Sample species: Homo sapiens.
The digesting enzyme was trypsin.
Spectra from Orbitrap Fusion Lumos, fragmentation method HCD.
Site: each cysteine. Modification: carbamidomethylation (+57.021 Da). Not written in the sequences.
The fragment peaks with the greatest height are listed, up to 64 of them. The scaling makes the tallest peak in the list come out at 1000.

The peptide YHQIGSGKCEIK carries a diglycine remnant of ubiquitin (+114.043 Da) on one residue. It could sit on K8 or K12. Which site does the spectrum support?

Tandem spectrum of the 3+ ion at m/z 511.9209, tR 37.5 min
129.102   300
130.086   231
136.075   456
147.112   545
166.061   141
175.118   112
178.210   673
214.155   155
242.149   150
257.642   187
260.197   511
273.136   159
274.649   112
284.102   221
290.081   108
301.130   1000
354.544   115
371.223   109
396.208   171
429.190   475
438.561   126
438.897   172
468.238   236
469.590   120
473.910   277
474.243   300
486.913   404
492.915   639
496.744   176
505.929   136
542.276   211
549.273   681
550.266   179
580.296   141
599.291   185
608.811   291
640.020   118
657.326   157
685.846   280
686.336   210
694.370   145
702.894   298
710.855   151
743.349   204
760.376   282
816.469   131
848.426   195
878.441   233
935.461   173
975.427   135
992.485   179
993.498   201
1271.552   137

The modification lies on K8, hence YHQIGSGK[GG]CEIK. Modification at K8 explains y1 at 147.112, y2 at 260.197 and y4 at 549.273; modification at K12 does not.

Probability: 0.99
Ions assigned:
129.102 → y1-H2O
130.086 → y1-NH3
136.075 → Y immonium
147.112 → y1
214.155 → internal QI-CO
242.149 → internal QI
260.197 → y2
273.136 → a2
290.081 → internal CE
301.130 → b2
371.223 → y3-H2O
396.208 → y5++
429.190 → b3
468.238 → y7++
496.744 → y8++
542.276 → b4
549.273 → y4
599.291 → b5
608.811 → y10-NH3++
685.846 → y11++
686.336 → b6
743.349 → b7
848.426 → y6
935.461 → y7
992.485 → y8